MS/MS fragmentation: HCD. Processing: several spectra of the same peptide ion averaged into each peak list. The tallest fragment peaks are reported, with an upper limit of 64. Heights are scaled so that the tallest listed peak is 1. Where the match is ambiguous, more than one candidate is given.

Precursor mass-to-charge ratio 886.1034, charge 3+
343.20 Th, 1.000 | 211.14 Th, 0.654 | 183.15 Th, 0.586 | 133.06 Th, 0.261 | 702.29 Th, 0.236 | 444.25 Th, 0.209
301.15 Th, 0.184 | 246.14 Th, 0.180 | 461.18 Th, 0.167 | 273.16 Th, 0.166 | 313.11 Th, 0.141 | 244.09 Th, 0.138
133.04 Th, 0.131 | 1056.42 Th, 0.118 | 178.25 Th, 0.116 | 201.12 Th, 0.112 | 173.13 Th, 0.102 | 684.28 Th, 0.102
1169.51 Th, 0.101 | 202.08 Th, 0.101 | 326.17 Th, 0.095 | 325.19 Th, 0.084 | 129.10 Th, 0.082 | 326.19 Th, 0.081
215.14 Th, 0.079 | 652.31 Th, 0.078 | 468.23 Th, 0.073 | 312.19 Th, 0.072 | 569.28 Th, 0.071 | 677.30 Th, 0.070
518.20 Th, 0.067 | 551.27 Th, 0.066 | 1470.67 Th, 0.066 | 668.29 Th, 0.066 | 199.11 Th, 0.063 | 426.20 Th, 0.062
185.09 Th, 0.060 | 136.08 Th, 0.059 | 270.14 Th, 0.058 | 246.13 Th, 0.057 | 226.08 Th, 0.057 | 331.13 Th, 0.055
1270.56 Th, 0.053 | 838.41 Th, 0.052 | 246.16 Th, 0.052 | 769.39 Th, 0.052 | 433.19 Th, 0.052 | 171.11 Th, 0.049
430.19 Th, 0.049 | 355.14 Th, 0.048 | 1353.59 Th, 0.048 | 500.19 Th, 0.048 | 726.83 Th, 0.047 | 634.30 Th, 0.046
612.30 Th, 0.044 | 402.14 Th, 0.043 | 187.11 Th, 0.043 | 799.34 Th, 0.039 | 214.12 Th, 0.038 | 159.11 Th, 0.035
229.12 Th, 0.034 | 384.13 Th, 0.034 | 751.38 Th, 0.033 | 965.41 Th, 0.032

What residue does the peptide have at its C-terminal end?
Residue: asparagine (N).

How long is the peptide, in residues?
26 residues.

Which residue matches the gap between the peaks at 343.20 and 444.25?
Taking the difference yields 101.05, in agreement with threonine (T), residue mass 101.05.

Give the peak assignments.
343.20 y3; 211.14 int(PL); 183.15 int(PL-CO); 133.06 y1; 702.29 b8; 444.25 y4; 301.15 b4; 246.14 y2; 461.18 b5; 273.16 a4; 313.11 int(NES-H2O); 244.09 int(NE); 133.04 Imm-C(cam); 1056.42 b11; 201.12 int(TV); 173.13 int(TV-CO); 684.28 b8-H2O; 1169.51 b12; 202.08 b3; 326.17 y3-NH3; 325.19 y3-H2O; 215.14 int(IT); 652.31 int(PSPPC[Carbamidomethyl]I); 468.23 int(PPC[Carbamidomethyl]I); 312.19 int(LTP); 569.28 int(PPC[Carbamidomethyl]IT); 518.20 b6; 1470.67 b15; 199.11 int(TP); 185.09 int(PS); 226.08 int(NE-H2O); 331.13 int(NES); 1270.56 b13; 433.19 a5; 171.11 int(TP-CO); 430.19 int(SVNE); 355.14 int(PPC[Carbamidomethyl]); 1353.59 b14-H2O; 500.19 b6-H2O; 402.14 int(C[Carbamidomethyl]GPS); 187.11 int(VS); 799.34 b9; 214.12 int(VN); 159.11 int(VS-CO); 229.12 y2-NH3

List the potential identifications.
SGGVC[Carbamidomethyl]GPSPPC[Carbamidomethyl]ITTVSVNESLLTPLN
Estimated probability: 99%

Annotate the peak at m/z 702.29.
That peak, m/z 702.29, is b8: the first 8 residues (SGGVCGPS), charge 1+.

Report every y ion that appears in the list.
y1, y2, y3 and y4.

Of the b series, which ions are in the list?
b3, b4, b5, b6, b8, b9, b11, b12, b13 and b15.